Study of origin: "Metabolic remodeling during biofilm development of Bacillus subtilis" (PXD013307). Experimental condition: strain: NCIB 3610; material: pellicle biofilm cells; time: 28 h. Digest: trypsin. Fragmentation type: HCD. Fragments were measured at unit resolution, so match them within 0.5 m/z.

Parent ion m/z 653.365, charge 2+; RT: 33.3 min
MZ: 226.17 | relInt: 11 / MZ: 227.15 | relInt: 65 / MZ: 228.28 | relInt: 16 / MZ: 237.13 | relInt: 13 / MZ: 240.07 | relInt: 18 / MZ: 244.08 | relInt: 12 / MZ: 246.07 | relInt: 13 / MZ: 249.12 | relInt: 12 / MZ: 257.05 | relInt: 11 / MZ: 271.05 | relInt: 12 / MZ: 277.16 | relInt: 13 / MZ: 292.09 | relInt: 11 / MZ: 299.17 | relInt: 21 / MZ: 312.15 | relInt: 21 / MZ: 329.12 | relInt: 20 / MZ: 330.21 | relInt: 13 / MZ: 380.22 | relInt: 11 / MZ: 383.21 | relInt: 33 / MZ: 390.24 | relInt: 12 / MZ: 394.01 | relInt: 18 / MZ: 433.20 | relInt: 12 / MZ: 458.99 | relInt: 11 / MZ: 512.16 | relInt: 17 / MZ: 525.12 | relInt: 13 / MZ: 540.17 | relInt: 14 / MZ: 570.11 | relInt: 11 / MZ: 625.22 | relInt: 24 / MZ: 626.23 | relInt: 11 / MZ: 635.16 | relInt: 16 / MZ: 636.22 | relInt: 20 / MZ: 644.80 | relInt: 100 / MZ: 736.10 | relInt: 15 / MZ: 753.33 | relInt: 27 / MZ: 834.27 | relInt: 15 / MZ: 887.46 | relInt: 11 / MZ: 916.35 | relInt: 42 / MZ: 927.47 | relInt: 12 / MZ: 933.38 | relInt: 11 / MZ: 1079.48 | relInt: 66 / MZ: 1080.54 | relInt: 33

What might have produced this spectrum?
IIYYQLEHVK - 99%

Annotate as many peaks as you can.
ion	m/z
b2	227.15
y2	246.07
y3	383.21
b3	390.24
y4	512.16
y8(2+)	540.17
y5	625.22
y5 iso1	626.23
y6	753.33
y7	916.35
y8	1079.48
y8 iso1	1080.54

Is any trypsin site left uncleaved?
No missed cleavages.